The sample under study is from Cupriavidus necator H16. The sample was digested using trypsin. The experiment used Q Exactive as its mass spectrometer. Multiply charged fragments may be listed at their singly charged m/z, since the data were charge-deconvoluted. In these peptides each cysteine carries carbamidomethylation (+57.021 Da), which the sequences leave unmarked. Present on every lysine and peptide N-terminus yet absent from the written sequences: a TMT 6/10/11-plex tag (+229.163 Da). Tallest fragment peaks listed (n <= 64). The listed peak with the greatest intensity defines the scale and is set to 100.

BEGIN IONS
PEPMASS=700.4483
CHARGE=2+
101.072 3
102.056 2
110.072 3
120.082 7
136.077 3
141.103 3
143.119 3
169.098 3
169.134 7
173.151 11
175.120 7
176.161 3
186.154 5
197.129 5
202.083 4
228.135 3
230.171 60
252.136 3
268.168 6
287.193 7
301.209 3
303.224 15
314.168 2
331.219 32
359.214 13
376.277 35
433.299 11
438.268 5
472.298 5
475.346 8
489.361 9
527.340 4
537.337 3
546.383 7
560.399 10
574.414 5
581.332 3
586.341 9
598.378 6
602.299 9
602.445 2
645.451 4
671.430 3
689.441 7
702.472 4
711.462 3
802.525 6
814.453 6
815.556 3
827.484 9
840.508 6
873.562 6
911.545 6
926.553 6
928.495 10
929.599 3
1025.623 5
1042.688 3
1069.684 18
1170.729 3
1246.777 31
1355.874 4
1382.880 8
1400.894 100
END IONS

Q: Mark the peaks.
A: 102.056 immonium E; 230.171 whole tag; 268.168 int. PVA; 303.224 a1; 331.219 b1; 376.277 y1; 489.361 y2; 527.340 b3; 560.399 y3; 581.332 int. PVALEA; 598.378 b4; 671.430 y4-H2O; 689.441 y4; 711.462 b5; 802.525 y5; 840.508 b6; 873.562 y6; 911.545 b7; 1069.684 y8

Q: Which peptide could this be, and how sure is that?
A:
* TPVALEAIK - 99%

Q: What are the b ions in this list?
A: b1, b3, b4, b5, b6 and b7.